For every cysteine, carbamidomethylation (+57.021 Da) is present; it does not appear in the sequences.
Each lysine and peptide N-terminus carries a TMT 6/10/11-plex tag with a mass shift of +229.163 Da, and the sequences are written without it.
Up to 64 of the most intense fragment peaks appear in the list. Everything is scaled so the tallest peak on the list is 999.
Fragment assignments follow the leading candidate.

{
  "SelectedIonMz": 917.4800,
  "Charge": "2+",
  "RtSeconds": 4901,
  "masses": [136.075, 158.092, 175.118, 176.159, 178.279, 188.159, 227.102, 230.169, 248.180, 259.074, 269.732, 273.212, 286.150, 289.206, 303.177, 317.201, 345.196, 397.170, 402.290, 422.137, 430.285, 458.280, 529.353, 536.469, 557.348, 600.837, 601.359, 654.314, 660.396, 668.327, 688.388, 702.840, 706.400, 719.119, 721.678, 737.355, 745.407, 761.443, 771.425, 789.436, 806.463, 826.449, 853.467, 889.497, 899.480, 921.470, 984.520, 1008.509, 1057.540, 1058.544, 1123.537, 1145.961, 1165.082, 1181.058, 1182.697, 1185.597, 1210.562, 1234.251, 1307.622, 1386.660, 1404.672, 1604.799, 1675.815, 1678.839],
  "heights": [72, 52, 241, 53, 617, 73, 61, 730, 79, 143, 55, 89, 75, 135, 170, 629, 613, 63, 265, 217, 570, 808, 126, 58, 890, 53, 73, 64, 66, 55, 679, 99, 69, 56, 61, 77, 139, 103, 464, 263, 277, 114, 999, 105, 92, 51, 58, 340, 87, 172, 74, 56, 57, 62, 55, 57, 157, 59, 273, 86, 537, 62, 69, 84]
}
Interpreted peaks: 158.092 y1-NH3, 175.118 y1, 230.169 tag ion, 286.150 y2-NH3, 289.206 a1, 303.177 y2, 317.201 b1, 397.170 internal-PPSD, 402.290 a2, 430.285 b2, 654.314 y12 2+, 702.840 y13 2+, 737.355 y6, 826.449 b6, 921.470 y8, 984.520 b8, 1008.509 y9, 1123.537 y10, 1210.562 y11, 1307.622 y12, 1386.660 y13-H2O, 1404.672 y13
Possible peptides:
#1 SLPPSDSALSAFEQR (confidence 99%)
Elemental formula: C77[13C]4H129N20[15N]O27
Calculated mass: 1832.9471 Da
Matched intensity: 37%
Neutral mass: 1832.945 Da
Residues the ladder does not order: S10-E13

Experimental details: Organisms in this study: Canis lupus familiaris and Angiostrongylus vasorum. Sample details: material: plasma (citrate); health: healthy; tmt channels: Angiostrongylus vasorum ESP-treated and PBS control, 5 dogs each; extract: post-polymer N-terminal peptides (TAILS). Proteins were subjected to digestion with trypsin. Fragmentation was carried out by HCD, with Orbitrap Fusion Lumos as the instrument.